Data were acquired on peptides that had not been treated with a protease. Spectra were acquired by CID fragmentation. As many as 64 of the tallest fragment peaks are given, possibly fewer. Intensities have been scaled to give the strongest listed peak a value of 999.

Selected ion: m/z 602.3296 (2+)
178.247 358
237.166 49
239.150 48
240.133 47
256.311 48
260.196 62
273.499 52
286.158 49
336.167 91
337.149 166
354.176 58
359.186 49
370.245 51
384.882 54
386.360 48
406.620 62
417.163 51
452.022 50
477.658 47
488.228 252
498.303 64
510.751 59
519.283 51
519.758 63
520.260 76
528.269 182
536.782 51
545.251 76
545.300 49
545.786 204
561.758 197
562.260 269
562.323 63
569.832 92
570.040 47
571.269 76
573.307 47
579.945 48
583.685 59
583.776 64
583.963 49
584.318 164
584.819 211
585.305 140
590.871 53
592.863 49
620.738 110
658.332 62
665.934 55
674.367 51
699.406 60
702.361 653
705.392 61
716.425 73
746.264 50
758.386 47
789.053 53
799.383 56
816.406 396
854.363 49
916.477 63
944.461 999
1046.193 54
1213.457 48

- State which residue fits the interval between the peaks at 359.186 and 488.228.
  Observed difference: 129.042. Matching residue: glutamate (E). Residue mass: 129.043.

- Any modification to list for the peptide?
  No, nothing to report.

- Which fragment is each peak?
  y2 260.196; b3 359.186; y3-H2O 370.245; b4 488.228; b9-NH3^2 528.269; b9^2 536.782; b5-H2O 571.269; a6 674.367; y6-NH3 699.406; b6 702.361; y6 716.425; b7-NH3 799.383; b7 816.406; b8 944.461

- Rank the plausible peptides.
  {"RMAETLNQKL": "99%"}